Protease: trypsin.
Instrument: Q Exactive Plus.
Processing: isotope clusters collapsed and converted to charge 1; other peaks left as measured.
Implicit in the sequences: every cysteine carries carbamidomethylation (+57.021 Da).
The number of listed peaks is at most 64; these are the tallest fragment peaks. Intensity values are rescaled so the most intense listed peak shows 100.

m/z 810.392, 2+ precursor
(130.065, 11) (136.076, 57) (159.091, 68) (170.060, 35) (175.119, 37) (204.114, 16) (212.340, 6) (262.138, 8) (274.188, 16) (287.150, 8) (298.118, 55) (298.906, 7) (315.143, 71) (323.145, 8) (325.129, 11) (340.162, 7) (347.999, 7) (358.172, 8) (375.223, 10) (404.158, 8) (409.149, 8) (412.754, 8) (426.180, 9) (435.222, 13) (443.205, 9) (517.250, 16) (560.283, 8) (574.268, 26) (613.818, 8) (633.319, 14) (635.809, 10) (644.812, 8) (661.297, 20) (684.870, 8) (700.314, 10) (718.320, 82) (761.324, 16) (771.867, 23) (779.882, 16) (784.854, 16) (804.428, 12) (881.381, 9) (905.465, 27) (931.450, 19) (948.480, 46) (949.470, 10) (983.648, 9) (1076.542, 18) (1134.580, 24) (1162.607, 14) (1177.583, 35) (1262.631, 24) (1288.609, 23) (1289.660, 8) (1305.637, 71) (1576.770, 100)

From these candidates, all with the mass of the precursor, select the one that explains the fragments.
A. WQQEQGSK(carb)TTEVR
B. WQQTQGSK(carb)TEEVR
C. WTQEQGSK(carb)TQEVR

B fits best. Matching b and y ions: 7 for A, 10 for B and 2 for C.

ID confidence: 90%
Ion assignments:
ion	m/z
y1	175.119
y2	274.188
y5	633.319
y6	804.428
y8	948.480
y9	1076.542
y10	1177.583
y11	1305.637
b2	315.143
b3	443.205
y8-NH3	931.450
y11-NH3	1288.609
y11-NH3 2+	644.812
b2-NH3	298.118
b3-NH3	426.180
a2	287.150
int QQT-H2O	340.162
int QQT	358.172
W immonium	159.091